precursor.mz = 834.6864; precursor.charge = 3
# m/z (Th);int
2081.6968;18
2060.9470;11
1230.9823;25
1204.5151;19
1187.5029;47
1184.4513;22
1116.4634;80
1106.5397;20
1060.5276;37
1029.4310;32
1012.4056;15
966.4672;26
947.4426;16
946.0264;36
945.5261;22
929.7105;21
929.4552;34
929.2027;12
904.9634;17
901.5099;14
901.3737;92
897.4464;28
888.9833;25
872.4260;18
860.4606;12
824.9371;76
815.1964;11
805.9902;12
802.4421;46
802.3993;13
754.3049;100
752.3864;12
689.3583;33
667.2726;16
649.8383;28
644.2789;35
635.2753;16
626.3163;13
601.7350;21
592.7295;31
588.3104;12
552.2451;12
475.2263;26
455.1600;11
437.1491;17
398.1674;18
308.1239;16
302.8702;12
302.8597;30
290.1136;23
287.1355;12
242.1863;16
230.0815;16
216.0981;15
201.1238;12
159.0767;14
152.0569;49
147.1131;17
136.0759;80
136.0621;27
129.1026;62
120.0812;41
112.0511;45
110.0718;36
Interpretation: IKS(+79.97)GEEDFESLASQFSDC(+57.02)SSAK
Certainty: confident
Precursor error: +2.7 ppm
Intensity explained: 36%
Bonds covered: 10 of 21
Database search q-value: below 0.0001
Protein's organism: Homo sapiens
Fragment annotation: 147.11 (y1); 552.25 (y5); 667.27 (y6); 754.30 (y7); 901.37 (y8); 1029.43 (y9); 1116.46 (y10); 1187.50 (y11); 242.19 (b2); 601.74 (b10^2+); 129.10 (y1-H2O); 201.12 (y2-NH3); 1012.41 (y9-NH3); 626.32 (b6-H3PO4); 1184.45 (b10-H2O); 592.73 (b10-H2O^2+); 287.14 (int. ASQ); 120.08 (imm F)

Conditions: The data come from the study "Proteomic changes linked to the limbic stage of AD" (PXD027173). This one is from Homo sapiens. Conditions of this sample: material: brain tissue, entorhinal cortex; clinical group: Alzheimer's disease (Braak stage III-IV); extract: Fe(III)-IMAC phosphopeptide enrichment. The proteins had been digested by trypsin. The spectra come from Q Exactive HF, and fragmentation was by HCD.